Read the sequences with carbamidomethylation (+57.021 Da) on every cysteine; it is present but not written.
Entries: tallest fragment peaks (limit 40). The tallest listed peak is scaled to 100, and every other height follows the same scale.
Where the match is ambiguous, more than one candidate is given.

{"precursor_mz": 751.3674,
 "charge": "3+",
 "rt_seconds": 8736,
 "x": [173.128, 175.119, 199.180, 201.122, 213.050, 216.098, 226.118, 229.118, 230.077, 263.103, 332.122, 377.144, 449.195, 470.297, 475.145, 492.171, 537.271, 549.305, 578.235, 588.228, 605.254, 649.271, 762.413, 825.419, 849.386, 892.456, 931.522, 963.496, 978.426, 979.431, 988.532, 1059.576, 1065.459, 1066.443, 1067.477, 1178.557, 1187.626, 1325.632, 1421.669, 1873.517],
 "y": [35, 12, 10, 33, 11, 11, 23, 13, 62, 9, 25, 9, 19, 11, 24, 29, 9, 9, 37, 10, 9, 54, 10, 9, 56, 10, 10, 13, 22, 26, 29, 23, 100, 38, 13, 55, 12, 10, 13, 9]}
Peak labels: 175.119 y1 +R, 449.195 y3 +NC, 578.235 y4 +E, 649.271 y5 +A, 849.386 y7 +VT, 978.426 y8 +E, 1065.459 y9 +S, 1421.669 y12 +DKL, 230.077 b2 +DN, 377.144 b3 +F, 492.171 b4 +D, 605.254 b5 +L, 1187.626 b10, 213.050 b2-17, 475.145 b4-17, 588.228 b5-17, 173.128 int(LS-28), 201.122 int(LS), 229.118 int(DL), 263.103 int(FD), 470.297 int(IIDK), 979.431 y8 iso1
ID: DNFDLIIDKLSEVTAENCR
Match probability: 0.99
Alternative assignments: none found
Modified residues: only the fixed ones
Molecular formula: C95H154N26O35S
Calculated monoisotopic mass: 2251.0791 Da
Bonds covered: 12 of 18
Source protein: GPR158/179 extracellular domain-containing protein (MEDL_33437, A0A8S3SHR1)
Location: 4-22
Stretches of unproven order: D1-N2, D8-L10, V13-T14, N17-C18

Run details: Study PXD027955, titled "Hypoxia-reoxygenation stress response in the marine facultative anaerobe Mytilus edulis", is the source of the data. Derived from Mytilus edulis. The sample: material: digestive gland mitochondria; extract: phosphoprotein enrichment; treatment: normoxic control. Cleaved with trypsin. Instrument | Q Exactive.